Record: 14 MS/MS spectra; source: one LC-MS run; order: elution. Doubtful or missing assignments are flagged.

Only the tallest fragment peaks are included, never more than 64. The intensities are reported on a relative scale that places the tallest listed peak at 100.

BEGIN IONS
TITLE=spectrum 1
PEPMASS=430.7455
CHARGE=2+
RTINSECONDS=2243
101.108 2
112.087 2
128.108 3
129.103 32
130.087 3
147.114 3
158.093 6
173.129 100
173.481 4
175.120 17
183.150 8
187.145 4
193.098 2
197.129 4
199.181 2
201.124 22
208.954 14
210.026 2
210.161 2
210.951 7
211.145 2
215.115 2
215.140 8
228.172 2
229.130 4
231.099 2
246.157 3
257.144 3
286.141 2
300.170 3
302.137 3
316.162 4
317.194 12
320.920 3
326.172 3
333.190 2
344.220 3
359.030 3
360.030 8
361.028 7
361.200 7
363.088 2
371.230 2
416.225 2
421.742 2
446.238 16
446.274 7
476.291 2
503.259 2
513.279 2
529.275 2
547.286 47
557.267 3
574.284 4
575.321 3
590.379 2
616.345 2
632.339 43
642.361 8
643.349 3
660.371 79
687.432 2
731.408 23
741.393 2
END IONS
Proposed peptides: not identified

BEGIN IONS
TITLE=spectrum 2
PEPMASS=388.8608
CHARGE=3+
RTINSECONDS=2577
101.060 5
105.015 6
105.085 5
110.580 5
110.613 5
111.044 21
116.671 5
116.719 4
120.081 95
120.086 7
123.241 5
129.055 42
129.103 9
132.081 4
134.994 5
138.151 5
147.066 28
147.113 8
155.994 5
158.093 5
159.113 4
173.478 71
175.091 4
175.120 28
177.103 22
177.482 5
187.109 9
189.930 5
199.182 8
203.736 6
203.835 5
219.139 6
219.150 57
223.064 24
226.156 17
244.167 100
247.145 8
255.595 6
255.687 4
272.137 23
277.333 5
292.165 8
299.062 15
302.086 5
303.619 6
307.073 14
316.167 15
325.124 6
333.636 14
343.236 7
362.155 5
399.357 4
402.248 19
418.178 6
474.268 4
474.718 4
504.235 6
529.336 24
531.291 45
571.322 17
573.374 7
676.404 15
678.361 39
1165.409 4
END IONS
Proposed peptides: unknown

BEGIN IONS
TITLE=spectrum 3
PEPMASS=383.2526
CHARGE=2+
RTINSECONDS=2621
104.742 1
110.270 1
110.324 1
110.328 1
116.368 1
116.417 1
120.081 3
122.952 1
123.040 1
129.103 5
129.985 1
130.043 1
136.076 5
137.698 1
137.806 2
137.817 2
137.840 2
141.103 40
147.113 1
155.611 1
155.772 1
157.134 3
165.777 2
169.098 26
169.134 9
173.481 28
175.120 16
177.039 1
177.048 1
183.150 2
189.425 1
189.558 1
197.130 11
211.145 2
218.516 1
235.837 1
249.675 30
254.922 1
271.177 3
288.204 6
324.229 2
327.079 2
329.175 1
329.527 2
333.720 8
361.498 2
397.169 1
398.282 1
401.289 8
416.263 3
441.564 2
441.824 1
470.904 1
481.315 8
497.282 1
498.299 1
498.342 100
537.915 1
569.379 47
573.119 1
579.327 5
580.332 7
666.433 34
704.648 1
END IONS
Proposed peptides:
- VPAPLLR (prob. 98%)
Interpreted peaks:
PA-CO internal: 141.10
PA internal: 169.10
a_2: 169.13
y_1: 175.12
PL-CO internal: 183.15
b_2: 197.13
PL internal: 211.15
y_4^2+: 249.68
y_2-NH3: 271.18
y_2: 288.20
PLL internal: 324.23
y_6^2+: 333.72
y_3: 401.29
y_4-NH3: 481.32
y_4: 498.34
y_5: 569.38
y_6: 666.43

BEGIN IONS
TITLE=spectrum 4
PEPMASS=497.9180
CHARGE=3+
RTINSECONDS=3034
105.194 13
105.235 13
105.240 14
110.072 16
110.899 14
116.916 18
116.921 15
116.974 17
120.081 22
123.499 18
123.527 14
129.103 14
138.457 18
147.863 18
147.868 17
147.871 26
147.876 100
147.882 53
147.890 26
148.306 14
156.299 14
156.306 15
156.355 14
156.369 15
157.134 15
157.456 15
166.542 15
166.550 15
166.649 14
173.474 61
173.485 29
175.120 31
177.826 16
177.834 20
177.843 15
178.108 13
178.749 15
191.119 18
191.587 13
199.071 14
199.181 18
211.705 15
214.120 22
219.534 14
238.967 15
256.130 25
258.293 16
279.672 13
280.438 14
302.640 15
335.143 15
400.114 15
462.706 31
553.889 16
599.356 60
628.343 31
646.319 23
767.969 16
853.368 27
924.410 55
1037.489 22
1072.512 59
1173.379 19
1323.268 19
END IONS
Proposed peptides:
- VNIQLAC(cam)TEC(cam)KR (prob. 80%)
Interpreted peaks:
y_1: 175.12
b_2: 214.12
y_7^2+: 462.71
y_6: 853.37
y_7: 924.41
y_8: 1037.49

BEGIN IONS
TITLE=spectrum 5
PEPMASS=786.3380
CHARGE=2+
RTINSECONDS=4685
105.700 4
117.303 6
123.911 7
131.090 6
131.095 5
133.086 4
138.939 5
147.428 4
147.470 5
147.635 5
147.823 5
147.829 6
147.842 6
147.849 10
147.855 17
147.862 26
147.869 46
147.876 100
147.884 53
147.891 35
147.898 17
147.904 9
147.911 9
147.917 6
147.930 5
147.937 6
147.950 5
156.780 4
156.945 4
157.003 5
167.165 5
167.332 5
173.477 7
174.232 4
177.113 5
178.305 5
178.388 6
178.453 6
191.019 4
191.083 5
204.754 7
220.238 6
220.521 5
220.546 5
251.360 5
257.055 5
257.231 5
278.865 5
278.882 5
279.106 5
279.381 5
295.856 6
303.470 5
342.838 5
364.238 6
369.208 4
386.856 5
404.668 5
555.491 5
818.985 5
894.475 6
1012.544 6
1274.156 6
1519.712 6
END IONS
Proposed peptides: not identified

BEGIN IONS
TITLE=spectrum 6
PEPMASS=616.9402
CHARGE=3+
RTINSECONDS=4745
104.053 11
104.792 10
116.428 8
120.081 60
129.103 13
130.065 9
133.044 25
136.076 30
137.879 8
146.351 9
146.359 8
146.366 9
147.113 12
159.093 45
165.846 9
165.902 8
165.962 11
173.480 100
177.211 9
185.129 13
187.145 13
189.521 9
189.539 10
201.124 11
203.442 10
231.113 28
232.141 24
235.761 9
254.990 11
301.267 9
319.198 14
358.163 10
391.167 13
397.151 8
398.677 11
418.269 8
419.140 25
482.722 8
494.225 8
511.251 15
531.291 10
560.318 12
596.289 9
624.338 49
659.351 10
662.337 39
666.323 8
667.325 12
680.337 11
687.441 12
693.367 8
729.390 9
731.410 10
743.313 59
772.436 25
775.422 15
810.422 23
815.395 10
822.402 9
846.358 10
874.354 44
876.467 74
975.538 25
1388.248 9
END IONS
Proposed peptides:
- EFC(cam)C(cam)VTNQWINSYK (prob. 90%)
Interpreted peaks:
F immonium: 120.08
y_1-H2O: 129.10
C(cam) immonium: 133.04
Y immonium: 136.08
y_1: 147.11
W immonium: 159.09
b_3-H2O: 419.14
y_4-NH3: 494.23
y_4: 511.25
y_5: 624.34
y_6: 810.42

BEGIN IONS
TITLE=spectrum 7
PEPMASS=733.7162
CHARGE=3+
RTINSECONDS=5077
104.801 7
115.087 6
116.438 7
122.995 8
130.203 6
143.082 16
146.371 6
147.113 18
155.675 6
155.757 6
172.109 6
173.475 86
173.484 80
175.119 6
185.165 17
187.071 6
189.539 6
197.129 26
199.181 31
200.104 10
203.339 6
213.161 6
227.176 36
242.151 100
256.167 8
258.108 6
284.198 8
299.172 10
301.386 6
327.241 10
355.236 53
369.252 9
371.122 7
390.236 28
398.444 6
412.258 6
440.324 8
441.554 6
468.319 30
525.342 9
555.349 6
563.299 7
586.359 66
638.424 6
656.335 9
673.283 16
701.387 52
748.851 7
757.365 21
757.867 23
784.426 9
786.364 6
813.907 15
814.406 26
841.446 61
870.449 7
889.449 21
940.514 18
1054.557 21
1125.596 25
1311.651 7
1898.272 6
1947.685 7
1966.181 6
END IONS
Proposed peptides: no peptide assigned

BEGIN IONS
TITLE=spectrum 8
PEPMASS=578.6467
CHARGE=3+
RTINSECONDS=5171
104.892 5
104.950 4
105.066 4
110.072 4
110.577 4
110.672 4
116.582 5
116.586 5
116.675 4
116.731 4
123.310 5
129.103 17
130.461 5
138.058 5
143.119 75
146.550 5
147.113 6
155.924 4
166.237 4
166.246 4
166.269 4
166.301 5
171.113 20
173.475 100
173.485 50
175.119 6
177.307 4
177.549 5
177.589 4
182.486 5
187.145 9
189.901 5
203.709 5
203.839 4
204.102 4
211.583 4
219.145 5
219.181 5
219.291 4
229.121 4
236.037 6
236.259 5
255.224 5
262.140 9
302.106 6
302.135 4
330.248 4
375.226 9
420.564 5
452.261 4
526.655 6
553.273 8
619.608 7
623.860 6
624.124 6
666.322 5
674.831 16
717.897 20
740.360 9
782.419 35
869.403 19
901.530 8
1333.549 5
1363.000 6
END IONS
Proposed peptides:
- GLETSSSLRDTLVLDK (prob. 90%)
Interpreted peaks:
y_1-H2O: 129.10
a_2: 143.12
y_1: 147.11
b_2: 171.11
y_2: 262.14
y_3: 375.23
y_11^2+: 623.86
y_13^2+: 717.90
y_14^2+: 782.42

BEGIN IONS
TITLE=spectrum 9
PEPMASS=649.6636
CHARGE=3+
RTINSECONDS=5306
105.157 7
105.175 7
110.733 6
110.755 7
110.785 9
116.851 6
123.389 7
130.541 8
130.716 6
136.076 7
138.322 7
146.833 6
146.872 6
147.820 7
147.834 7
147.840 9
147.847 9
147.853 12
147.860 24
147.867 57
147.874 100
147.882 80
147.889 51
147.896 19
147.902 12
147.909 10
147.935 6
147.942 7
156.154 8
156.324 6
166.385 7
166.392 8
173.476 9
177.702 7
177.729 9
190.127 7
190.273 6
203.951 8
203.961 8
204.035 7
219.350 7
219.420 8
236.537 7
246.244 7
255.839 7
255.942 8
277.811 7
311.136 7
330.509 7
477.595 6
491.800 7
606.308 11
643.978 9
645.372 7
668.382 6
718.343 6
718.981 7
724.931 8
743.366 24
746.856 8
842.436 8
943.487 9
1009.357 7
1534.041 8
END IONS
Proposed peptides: no reliable match

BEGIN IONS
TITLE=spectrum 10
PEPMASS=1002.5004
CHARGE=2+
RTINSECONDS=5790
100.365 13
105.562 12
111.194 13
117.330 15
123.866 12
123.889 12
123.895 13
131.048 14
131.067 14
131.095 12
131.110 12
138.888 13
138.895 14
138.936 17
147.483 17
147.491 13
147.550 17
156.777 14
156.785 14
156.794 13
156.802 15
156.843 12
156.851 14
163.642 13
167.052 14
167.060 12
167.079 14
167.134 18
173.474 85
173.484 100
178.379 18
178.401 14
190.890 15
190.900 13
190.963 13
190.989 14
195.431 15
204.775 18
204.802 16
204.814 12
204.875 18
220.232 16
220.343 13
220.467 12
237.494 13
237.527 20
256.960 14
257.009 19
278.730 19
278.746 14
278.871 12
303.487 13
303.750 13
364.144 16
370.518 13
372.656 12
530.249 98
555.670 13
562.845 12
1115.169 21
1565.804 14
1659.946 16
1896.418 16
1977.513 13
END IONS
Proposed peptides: no peptide assigned

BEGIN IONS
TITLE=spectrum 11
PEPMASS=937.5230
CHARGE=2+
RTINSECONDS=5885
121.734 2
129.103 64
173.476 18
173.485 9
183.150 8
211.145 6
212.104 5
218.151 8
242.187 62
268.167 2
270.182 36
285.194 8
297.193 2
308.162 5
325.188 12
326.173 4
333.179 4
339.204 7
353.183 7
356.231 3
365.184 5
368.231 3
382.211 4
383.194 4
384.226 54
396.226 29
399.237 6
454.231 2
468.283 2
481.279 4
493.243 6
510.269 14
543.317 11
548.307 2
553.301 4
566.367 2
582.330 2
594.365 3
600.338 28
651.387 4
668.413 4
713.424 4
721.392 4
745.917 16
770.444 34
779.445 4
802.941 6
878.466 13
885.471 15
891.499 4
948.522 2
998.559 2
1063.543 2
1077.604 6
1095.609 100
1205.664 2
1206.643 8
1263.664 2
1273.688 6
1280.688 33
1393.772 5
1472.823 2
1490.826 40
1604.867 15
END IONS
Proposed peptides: no peptide assigned

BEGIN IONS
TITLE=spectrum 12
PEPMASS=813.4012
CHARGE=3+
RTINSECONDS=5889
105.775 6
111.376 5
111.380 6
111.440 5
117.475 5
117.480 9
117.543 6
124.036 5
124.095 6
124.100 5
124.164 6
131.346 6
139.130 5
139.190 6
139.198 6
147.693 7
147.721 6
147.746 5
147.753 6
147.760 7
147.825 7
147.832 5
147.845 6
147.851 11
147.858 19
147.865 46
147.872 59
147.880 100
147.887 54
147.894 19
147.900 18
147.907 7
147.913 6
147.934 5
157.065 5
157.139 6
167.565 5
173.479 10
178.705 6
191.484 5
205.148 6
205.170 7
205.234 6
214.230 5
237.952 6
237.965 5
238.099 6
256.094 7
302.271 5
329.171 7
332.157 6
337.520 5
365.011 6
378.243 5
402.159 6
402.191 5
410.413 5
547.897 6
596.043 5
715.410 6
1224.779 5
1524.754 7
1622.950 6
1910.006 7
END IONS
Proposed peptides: no confident match

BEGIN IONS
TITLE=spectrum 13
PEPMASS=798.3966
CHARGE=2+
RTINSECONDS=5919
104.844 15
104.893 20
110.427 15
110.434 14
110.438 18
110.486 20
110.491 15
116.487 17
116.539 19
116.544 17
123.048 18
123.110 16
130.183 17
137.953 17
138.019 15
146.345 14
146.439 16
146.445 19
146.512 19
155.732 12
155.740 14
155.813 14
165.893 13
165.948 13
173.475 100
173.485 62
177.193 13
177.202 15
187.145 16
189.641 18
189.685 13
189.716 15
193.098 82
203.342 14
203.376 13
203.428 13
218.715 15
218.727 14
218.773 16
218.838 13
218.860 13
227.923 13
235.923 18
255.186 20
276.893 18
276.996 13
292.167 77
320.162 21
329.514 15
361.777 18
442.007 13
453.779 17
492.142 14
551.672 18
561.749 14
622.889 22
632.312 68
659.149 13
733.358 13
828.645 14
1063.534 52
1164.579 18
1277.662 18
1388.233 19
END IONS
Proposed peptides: no peptide assigned

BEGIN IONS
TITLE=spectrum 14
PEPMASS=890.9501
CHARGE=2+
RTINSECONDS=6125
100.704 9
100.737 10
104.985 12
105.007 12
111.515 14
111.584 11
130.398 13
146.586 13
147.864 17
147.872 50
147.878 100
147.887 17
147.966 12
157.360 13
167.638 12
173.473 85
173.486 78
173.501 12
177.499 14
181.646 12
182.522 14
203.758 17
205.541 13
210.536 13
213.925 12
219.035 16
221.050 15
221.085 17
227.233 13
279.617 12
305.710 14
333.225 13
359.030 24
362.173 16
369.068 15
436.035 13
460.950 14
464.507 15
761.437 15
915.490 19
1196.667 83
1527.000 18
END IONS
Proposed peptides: unidentified

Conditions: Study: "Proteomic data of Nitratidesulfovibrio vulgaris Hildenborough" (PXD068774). The sample derives from Nitratidesulfovibrio vulgaris str. Hildenborough. Conditions of this sample: strain: Hildenborough DSM 644; material: whole cell pellet; treatment: no sulfamethoxazole; dose: 0 µM; medium: hydrogen, acetate, sulfate; time: day 31, late stationary phase; extract: tryptic digest of crude extract. Digestion of the proteins employed trypsin. The instrument in this experiment was Orbitrap Fusion; ions were fragmented by HCD.